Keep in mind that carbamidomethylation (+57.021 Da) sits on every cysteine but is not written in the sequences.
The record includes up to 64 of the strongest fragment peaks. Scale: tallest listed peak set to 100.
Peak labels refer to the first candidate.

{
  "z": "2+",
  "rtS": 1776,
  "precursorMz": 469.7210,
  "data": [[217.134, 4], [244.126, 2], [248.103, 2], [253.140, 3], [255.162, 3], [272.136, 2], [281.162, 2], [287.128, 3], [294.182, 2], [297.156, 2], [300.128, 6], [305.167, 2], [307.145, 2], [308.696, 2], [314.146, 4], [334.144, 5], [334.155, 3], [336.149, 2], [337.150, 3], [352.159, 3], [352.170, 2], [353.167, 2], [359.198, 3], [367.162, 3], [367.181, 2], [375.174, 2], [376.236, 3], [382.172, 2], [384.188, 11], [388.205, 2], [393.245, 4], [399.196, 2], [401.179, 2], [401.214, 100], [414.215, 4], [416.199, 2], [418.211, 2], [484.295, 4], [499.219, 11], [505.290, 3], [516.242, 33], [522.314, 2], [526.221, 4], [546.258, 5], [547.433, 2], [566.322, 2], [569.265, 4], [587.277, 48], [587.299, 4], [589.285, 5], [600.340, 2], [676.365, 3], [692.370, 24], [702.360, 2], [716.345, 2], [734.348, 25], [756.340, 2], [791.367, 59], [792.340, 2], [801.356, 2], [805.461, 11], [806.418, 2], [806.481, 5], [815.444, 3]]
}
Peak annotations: 401.21 = y(3); 516.24 = y(4); 587.28 = y(5); 734.35 = y(6); 791.37 = y(7); 384.19 = y(3)-NH3; 499.22 = y(4)-NH3; 569.27 = y(5)-H2O; 334.16 = b(3)-H2O
ID: FGFADPER (99%)
Elemental formula: C43H59N11O13 | Error: -2.1 ppm | Bonds covered: 5 of 7 | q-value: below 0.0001 | Source protein: Methyltransferase (CCNA_03610, A0A0H3CDJ7) | Observed mass: 937.427 Da | Residues the ladder does not order: P6-R8

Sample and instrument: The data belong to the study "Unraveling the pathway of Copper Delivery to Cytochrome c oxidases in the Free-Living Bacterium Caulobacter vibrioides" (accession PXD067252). Material from Caulobacter vibrioides NA1000 was analysed. Sample conditions: strain: NA1000; material: whole cells. For digestion, trypsin was used. MS used: timsTOF Pro.